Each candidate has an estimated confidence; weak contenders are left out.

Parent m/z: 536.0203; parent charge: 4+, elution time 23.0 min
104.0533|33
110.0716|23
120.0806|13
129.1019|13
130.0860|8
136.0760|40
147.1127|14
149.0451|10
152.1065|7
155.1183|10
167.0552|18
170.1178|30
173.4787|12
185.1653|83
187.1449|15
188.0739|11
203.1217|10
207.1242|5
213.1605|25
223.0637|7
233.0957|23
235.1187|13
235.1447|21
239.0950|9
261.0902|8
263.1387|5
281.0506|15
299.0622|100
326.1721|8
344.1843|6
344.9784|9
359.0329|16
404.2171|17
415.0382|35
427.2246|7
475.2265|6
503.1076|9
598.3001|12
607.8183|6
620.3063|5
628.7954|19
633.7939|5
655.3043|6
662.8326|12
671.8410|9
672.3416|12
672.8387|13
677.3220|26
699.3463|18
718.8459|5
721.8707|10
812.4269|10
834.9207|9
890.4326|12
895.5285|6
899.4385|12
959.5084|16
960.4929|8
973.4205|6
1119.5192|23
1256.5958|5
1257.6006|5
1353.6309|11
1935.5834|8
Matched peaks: {"y1": 147.1127, "y4": 404.2171, "y6": 598.3001, "y7": 699.3463, "y8": 812.4269, "y9": 959.5084, "y10": 1119.5192, "y11": 1256.5958, "y11^2": 628.7954, "y12": 1353.6309, "y12^2": 677.3220, "y14^2": 834.9207, "y15^2": 899.4385, "b2": 213.1605, "b5^2": 344.1843, "b11^2": 721.8707, "y1-H2O": 129.1019, "y1-NH3": 130.0860, "y13-H2O^2": 718.8459, "y15-H2O^2": 890.4326, "a2": 185.1653, "internal-PH-CO": 207.1242, "internal-ME-CO": 233.0957, "internal-PH": 235.1187, "internal-ME": 261.0902, "internal-MEK[hydroxyisobutyryl]": 475.2265, "internal-PHC[Carbamidomethyl]FL": 655.3043, "immonium M": 104.0533, "immonium H": 110.0716, "immonium F": 120.0806, "y11 M+1": 1257.6006}
Best match: LVMEK[hydroxyisobutyryl]TPHC[Carbamidomethyl]FLTGHGAEK
Assignment confidence: probable, 90%
Modifications: hydroxyisobutyrylation on K5 and carbamidomethylation on C9
Mass error: +3.5 ppm
Intensity explained: 50%
Cleavages seen: 13 of 17
Source protein: Isoaspartyl peptidase/L-asparaginase (Asrgl1, Q8C0M9)
Position in protein: 124-141
Neutral mass: 2140.052 Da
Stretches of unproven order: L1-V2, G13-H14, G15-E17

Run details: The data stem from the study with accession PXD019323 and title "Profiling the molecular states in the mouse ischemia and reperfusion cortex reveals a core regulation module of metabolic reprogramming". The sample originates from Mus musculus. Proteolysis was carried out with trypsin. These are HCD spectra acquired on Q Exactive Plus.